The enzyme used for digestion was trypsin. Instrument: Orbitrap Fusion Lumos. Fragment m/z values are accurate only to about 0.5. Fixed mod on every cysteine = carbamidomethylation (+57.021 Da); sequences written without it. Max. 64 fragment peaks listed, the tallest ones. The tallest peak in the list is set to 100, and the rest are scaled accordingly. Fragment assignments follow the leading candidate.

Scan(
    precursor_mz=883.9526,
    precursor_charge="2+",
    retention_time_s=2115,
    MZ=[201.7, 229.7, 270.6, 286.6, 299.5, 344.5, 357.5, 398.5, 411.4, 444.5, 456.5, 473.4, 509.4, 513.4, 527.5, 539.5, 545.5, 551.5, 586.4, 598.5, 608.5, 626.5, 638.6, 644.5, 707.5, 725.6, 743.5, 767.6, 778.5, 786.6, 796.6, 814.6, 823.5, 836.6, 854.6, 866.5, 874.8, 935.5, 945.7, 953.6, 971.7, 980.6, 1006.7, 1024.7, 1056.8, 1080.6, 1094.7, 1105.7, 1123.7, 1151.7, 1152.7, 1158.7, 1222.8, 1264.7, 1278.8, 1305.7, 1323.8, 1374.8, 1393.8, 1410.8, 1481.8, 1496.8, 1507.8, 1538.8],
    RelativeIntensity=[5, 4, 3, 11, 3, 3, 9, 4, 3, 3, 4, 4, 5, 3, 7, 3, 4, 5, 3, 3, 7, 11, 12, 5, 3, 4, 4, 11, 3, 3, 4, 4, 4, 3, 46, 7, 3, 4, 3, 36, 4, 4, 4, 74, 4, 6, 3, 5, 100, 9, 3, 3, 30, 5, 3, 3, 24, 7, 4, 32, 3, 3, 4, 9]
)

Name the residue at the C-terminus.
Arginine [R].

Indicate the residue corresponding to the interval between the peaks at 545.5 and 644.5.
The step is 99.0; valine (V) has residue mass 99.1 and matches it.

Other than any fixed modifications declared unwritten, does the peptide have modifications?
No modification to report.

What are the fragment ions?
mz,ion
551.5,y5+
638.6,y6+
767.6,y7+
854.6,y8+
953.6,y9+
1024.7,y10+
1123.7,y11+
1222.8,y12+
1323.8,y13+
1410.8,y14+
1481.8,y15+
1538.8,y16+
286.6,b3+
357.5,b4+
444.5,b5+
545.5,b6+
644.5,b7+
743.5,b8+
814.6,b9+
836.6,y8-H2O+
935.5,y9-H2O+
1006.7,y10-H2O+
1105.7,y11-H2O+
1305.7,y13-H2O+
1393.8,y14-NH3+
527.5,b6-H2O+
626.5,b7-H2O+
725.6,b8-H2O+
796.6,b9-H2O+
786.6,a9+

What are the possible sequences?
DIGASTVVAVSESGFTAR
Assignment confidence: 0.99

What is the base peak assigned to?
m/z: 1123.7 | Ion: y11+ | Description: the last 11 residues (VAVSESGFTAR), charge 1+

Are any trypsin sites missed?
Zero.

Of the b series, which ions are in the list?
b3, b4, b5, b6, b7, b8 and b9.